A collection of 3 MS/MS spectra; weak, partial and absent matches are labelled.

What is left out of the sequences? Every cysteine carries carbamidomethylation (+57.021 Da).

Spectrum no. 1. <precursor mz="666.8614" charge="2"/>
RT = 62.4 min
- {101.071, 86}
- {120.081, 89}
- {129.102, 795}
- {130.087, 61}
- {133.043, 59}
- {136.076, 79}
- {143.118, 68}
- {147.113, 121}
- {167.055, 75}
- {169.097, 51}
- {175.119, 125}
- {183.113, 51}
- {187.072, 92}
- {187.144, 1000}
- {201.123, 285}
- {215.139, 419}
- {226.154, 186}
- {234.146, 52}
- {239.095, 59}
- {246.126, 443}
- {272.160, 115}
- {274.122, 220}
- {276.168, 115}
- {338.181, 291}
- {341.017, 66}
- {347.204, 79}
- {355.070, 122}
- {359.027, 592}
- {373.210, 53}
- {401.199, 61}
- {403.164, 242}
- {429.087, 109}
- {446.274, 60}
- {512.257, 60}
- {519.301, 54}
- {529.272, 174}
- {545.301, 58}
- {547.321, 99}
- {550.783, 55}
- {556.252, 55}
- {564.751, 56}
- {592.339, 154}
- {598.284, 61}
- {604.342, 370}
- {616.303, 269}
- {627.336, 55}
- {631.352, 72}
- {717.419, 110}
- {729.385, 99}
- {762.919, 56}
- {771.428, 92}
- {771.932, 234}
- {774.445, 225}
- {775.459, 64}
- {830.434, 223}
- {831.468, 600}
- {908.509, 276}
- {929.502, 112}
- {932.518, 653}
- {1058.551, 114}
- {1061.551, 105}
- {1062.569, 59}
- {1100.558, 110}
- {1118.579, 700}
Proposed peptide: TLGETGGLGTVATR
Assignment confidence: very strong, 99%
Interpreted peaks:
a2 187.144
y12 1118.579
y10 932.518
y9 831.468
b2 215.139
y6 604.342
internal-TV 201.123
b7 616.303
y8 774.445
y1 175.119
y2 276.168
b3 272.160
y12-H2O 1100.558
y7 717.419
y11 1061.551
y5 547.321
b8 729.385
internal-GE 187.072
y3 347.204
b7-H2O 598.284
b4 401.199
y4 446.274
y12-H2O^2+ 550.783
a4 373.210
internal-TV-H2O 183.113

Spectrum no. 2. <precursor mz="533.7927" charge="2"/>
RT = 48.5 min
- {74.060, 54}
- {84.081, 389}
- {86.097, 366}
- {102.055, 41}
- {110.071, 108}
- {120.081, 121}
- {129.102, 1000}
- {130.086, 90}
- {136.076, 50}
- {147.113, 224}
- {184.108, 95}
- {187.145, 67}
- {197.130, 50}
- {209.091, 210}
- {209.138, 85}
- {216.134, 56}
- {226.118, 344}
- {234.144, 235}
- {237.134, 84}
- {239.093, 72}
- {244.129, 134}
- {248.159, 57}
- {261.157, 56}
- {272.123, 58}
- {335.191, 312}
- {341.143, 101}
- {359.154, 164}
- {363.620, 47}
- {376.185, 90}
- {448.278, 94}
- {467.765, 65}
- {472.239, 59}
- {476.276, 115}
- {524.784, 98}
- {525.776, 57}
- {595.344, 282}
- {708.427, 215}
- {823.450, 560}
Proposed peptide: DKDIFITSK
Assignment confidence: very strong, 99%
Interpreted peaks:
y1-H2O 129.102
y7 823.450
immonium K-NH3 84.081
immonium L/I 86.097
b2-H2O 226.118
y3 335.191
y5 595.344
y2 234.144
y1 147.113
y6 708.427
b3 359.154
b2 244.129
immonium F 120.081
y8^2+ 476.276
b3-H2O 341.143
precursor-H2O^2+ 524.784
y4 448.278
y1-NH3 130.086
internal-DIF 376.185
y8-NH3^2+ 467.765
b4 472.239
internal-IF 261.157
a2 216.134
immonium T 74.060

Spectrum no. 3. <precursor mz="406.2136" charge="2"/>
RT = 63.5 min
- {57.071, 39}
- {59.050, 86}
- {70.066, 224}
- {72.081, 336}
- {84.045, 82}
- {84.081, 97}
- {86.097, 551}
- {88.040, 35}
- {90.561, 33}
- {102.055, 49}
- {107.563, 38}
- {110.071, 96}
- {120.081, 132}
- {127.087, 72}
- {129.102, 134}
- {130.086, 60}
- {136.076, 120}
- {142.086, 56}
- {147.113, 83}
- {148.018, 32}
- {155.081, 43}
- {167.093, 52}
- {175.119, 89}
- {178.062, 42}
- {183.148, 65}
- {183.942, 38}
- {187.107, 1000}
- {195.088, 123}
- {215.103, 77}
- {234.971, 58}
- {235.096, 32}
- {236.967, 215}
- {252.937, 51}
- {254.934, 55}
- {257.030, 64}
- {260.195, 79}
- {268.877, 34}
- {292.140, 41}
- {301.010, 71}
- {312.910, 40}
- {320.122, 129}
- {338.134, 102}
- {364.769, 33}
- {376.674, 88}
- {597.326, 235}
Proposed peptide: DVSSYLK
Assignment confidence: moderate, 80%
Not ruled out: something else (very weak, 20%)
Interpreted peaks:
a2 187.107
immonium L/I 86.097
immonium V 72.081
y5 597.326
y1-H2O 129.102
internal-SSY-H2O 320.122
immonium Y 136.076
internal-SSY 338.134
immonium K-NH3 84.081
y1 147.113
y2 260.195
b2 215.103
y1-NH3 130.086
a1 88.040

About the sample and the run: The sample material stems from Bacillus atrophaeus ATCC 9372. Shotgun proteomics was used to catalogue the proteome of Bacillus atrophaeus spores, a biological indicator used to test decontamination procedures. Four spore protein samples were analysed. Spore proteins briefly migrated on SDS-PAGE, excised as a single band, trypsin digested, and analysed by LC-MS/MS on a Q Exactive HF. Peptides were generated by digestion with trypsin. The mass spectrometer used for acquisition was Q Exactive HF.